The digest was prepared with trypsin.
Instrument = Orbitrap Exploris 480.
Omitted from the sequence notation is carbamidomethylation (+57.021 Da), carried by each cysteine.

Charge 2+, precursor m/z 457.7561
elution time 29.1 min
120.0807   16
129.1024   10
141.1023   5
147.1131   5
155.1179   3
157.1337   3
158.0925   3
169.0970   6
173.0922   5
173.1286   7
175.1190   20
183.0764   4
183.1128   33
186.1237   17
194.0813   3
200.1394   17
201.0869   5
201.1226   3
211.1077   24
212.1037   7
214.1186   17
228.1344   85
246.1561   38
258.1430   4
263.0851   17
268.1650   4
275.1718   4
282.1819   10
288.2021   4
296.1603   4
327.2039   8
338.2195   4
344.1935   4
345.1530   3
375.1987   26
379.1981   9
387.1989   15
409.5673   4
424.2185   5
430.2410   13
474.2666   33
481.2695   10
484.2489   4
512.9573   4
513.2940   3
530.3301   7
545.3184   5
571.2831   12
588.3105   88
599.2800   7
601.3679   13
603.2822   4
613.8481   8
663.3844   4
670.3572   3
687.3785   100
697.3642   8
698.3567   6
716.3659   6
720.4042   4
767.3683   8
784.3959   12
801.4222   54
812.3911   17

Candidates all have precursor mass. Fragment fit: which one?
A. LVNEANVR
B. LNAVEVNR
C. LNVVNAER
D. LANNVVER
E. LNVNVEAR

Candidate E. Matches among the b and y ions: 4 for A, 5 for B, 8 for C, 2 for D and 10 for E.

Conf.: 0.99
Fragment assignments: {"y1 +R": 175.1190, "y2 +A": 246.1561, "y3 +E": 375.1987, "y4 +V": 474.2666, "y5 +N": 588.3105, "y6 +V": 687.3785, "y6++": 344.1935, "y7 +N": 801.4222, "b2 +LN": 228.1344, "b3 +V": 327.2039, "y1-NH3": 158.0925, "y5-NH3": 571.2831, "y6-NH3": 670.3572, "y7-NH3": 784.3959, "b2-NH3": 211.1077, "b4-NH3": 424.2185, "a2": 200.1394, "int. EA-CO": 173.0922, "int. EA-H2O": 183.0764, "int. NV-CO": 186.1237, "int. EA": 201.0869, "int. NV": 214.1186}